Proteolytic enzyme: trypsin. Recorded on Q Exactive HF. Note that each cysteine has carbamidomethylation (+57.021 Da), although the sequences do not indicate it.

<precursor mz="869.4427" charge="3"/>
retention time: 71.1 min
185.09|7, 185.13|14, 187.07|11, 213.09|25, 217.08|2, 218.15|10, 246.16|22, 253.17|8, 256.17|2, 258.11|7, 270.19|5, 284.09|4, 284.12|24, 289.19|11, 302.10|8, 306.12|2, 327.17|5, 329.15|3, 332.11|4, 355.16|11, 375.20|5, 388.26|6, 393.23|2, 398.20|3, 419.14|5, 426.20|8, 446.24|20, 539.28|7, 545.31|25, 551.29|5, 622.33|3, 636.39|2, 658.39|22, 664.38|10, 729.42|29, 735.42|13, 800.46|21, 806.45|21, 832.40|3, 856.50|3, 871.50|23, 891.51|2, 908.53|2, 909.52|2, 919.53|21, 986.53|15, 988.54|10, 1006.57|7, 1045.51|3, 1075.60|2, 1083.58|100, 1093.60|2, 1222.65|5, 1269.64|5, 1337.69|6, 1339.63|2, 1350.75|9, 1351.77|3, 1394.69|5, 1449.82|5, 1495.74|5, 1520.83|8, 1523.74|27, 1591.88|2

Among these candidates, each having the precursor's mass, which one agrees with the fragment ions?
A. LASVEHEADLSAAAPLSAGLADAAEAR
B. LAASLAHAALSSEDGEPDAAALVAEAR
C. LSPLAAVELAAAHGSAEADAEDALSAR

B

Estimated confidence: 99%
Explained peaks: {"1083.58": "y11", "729.42": "y7", "1523.74": "b16", "213.09": "int PD", "545.31": "y5", "284.12": "int GEP", "871.50": "y9", "658.39": "y6", "246.16": "y2", "806.45": "b9", "800.46": "y8", "919.53": "b10", "446.24": "y4", "986.53": "y10", "185.13": "b2", "735.42": "b8", "355.16": "int PDAA", "187.07": "int GE", "664.38": "b7", "302.10": "int EDG", "426.20": "int PDAAA", "258.11": "int DAA", "1006.57": "b11", "185.09": "int PD-CO", "539.28": "int PDAAAL", "1394.69": "b15", "1269.64": "y13", "375.20": "y3", "1222.65": "b13", "419.14": "int SSED", "1495.74": "a16", "332.11": "int SED", "284.09": "int EDG-H2O", "329.15": "int DAAA", "1075.60": "b12-H2O", "217.08": "int SE", "256.17": "b3", "636.39": "a7", "1093.60": "b12", "393.23": "int LAHA"}